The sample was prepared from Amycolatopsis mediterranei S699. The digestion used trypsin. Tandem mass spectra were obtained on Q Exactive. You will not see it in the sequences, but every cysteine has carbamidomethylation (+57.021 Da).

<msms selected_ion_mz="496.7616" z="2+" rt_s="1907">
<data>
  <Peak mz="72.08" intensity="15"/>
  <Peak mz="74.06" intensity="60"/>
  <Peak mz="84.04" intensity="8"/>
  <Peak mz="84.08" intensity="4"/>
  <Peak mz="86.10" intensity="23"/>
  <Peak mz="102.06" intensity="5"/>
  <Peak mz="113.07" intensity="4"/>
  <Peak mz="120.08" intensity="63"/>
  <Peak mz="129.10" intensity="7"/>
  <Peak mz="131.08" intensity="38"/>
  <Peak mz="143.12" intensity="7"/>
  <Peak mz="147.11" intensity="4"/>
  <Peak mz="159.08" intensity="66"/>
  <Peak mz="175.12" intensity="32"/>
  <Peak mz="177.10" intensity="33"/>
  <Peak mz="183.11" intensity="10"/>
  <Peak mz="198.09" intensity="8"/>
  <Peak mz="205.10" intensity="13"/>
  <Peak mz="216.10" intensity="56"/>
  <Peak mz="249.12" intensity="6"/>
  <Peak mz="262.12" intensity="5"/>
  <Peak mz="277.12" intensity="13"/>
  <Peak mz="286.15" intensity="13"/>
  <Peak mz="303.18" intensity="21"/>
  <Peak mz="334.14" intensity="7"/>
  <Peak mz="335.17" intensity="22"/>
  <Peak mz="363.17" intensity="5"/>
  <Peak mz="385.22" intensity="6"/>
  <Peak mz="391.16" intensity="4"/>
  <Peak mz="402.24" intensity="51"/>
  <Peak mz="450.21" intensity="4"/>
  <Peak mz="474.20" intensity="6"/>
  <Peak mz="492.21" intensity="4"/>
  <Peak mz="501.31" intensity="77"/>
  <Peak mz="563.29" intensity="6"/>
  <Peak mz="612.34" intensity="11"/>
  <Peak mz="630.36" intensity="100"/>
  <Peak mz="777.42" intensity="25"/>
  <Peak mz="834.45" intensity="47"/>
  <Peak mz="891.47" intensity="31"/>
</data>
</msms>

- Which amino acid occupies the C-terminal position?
  That is arginine (R).

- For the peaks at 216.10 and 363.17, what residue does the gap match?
  A residue mass of 147.07, that of phenylalanine (F), matches the observed gap of 147.07.

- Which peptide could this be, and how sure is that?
  TGGFEVVQR (0.99)

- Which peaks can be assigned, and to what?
  y5 = 630.36; y4 = 501.31; b2 = 159.08; Imm-F = 120.08; a1 = 74.06; b3 = 216.10; y3 = 402.24; y7 = 834.45; a2 = 131.08; internal GF-CO = 177.10; y1 = 175.12; y8 = 891.47; y6 = 777.42; a4 = 335.17; y2 = 303.18; Imm-V = 72.08; internal GF = 205.10; y2-NH3 = 286.15; internal FE = 277.12; y5-H2O = 612.34; b3-H2O = 198.09; Imm-E-H2O = 84.04; internal GFE = 334.14; y3-NH3 = 385.22; internal FE-CO = 249.12; b5-H2O = 474.20; b4 = 363.17; internal GGF = 262.12; Imm-E = 102.06; b5 = 492.21; internal GGFE = 391.16